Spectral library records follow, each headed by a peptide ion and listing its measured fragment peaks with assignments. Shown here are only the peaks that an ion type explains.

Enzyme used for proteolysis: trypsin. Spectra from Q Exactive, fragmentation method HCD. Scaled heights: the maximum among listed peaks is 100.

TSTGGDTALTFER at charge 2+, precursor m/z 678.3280
120.081 18 imm F
158.092 17 y_1-NH3
159.076 21 internal TG
161.092 53 a_2
171.076 38 b_2-H2O
175.119 86 y_1
189.087 47 b_2
217.083 14 internal DT
230.078 25 internal GGD
272.123 12 b_3-H2O
329.143 15 b_4-H2O
331.125 19 internal TGGD
451.229 34 y_3
552.278 61 y_4
665.360 52 y_5
736.396 49 y_6
837.446 62 y_7
952.473 38 y_8
1009.492 45 y_9
1066.516 100 y_10
Confidence in the match: near certain, 99%

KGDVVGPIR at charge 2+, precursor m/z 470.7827
112.087 3 imm R-NH3
127.087 2 internal GP-CO
155.081 2 internal GP
157.109 2 y_1-H2O
158.092 5 y_1-NH3
168.113 3 b_2-H2O
169.097 7 b_2-NH3
175.119 38 y_1
183.148 5 internal PI-CO
186.124 8 b_2
211.143 2 internal PI
268.164 3 internal GPI
271.176 4 y_5 2+
272.123 2 internal GDV
283.139 6 b_3-H2O
284.123 14 b_3-NH3
288.203 3 y_2
301.150 18 b_3
368.229 6 y_3-NH3
371.189 1 internal GDVV
372.224 9 a_4
382.207 3 b_4-H2O
383.191 6 b_4-NH3
385.256 7 y_3
400.217 8 b_4
425.251 14 y_4-NH3
442.276 48 y_4
461.777 4 precursor-H2O 2+
462.268 18 precursor-NH3 2+
482.261 2 b_5-NH3
499.287 4 b_5
524.320 4 y_5-NH3
541.345 54 y_5
556.309 5 b_6
640.412 47 y_6
738.420 3 y_7-NH3
755.439 30 y_7
766.440 2 b_8
795.434 2 y_8-NH3
812.461 100 y_8
Confidence in the match: near certain, 99%

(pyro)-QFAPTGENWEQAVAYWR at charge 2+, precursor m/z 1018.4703
120.081 5 imm F
136.076 8 imm Y
159.093 11 imm W
169.097 9 internal AP
171.112 21 internal AV
175.118 40 y_1
181.097 11 internal PT-H2O
199.107 22 internal PT
238.118 11 internal PTG-H2O
256.129 5 internal PTG
288.121 4 internal TGE
301.114 4 internal GEN
344.171 9 y_2-NH3
350.150 5 internal YW
361.198 57 y_2
385.171 33 internal PTGE
427.190 4 b_4
499.210 20 internal PTGEN
510.233 9 b_5-H2O
524.260 46 y_3
528.245 8 b_5
567.253 5 b_6-H2O
595.297 100 y_4
685.292 8 internal PTGENW
694.368 28 y_5
765.403 29 y_6
853.892 9 y_14 2+
854.401 12 y_14 2+ isotope
876.435 6 y_7-NH3
893.462 30 y_7
996.426 6 b_9-H2O
1014.427 14 b_9
1022.508 36 y_8
1208.574 24 y_9
1322.633 25 y_10
1342.568 5 b_12
1508.685 17 y_12
Confidence in the match: near certain, 99%

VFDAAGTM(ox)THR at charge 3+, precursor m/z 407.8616
110.071 11 imm H
112.087 3 imm R-NH3
120.081 100 imm F
158.092 5 y_1-NH3
175.119 32 y_1
212.103 4 internal AGT-H2O
219.149 35 a_2
230.113 2 internal AGT
247.143 4 b_2
258.108 4 internal DAA
280.634 3 y_4 2+
299.158 2 y_5-CH4SO 2+
312.177 7 y_2
322.153 4 y_5-H2O 2+
327.670 4 y_6-CH4SO 2+
331.157 3 y_5 2+
334.137 9 internal FDA
350.662 6 y_6-H2O 2+
359.669 7 y_6 2+
362.169 3 b_3
363.187 3 y_7-CH4SO 2+
386.179 6 y_7-H2O 2+
395.184 7 y_7 2+
396.197 3 y_3-NH3
398.706 3 y_8-CH4SO 2+
413.225 12 y_3
430.705 3 y_8 2+
496.260 10 y_4-CH4SO
560.262 6 y_4
597.308 5 y_5-CH4SO
654.331 32 y_6-CH4SO
661.302 4 y_5
700.320 3 y_6-H2O
718.330 17 y_6
725.367 17 y_7-CH4SO
789.363 9 y_7
796.401 7 y_8-CH4SO
860.406 3 y_8
911.428 4 y_9-CH4SO
Confidence in the match: near certain, 99%

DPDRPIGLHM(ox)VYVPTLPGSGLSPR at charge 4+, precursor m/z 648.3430
110.071 40 imm H
127.087 10 internal PG-CO
136.076 14 imm Y
145.061 5 internal GS
155.081 21 internal PG
175.119 10 y_1
181.097 14 internal PT-H2O
183.113 10 internal LS-H2O
187.144 12 internal TL-CO
199.107 7 internal PT
201.124 7 internal LS
215.138 9 internal TL
242.114 8 internal PGS
255.146 11 y_2-NH3
272.172 10 y_2
359.204 7 y_3
376.706 23 y_8-H2O 2+
385.711 100 y_8 2+
501.259 13 b_9 2+
529.308 12 y_5
532.785 5 y_11-NH3 2+
574.778 47 b_10 2+
616.340 37 y_6
624.312 48 b_11 2+
655.352 9 y_7-H2O
673.362 74 y_7
697.333 6 b_12-NH3 2+
705.842 74 b_12 2+
755.377 56 b_13 2+
770.415 95 y_8
845.422 12 b_15-H2O 2+
864.456 8 b_8
1001.507 6 b_9
Confidence in the match: near certain, 99%

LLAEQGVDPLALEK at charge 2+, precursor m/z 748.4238
129.102 100 y_1-H2O
130.086 6 y_1-NH3
147.113 12 y_1
199.180 67 a_2
227.175 72 b_2
258.142 9 y_2-H2O
276.156 10 y_2
282.180 10 internal PLA
298.212 20 b_3
314.169 11 internal LAE
326.173 6 internal DPL
329.146 11 internal AEQ
389.238 14 y_3
395.264 5 internal PLAL
397.206 6 internal DPLA
400.181 5 internal QGVD
427.254 8 b_4
460.277 21 y_4
524.306 7 internal PLALE
526.295 9 y_10-H2O 2+
526.786 5 y_10-NH3 2+
670.413 88 y_6
785.438 27 y_7
884.506 8 y_8
941.528 38 y_9
1052.566 20 y_10-NH3
1069.578 8 y_10
1198.623 9 y_11
1269.659 15 y_12
Confidence in the match: near certain, 99%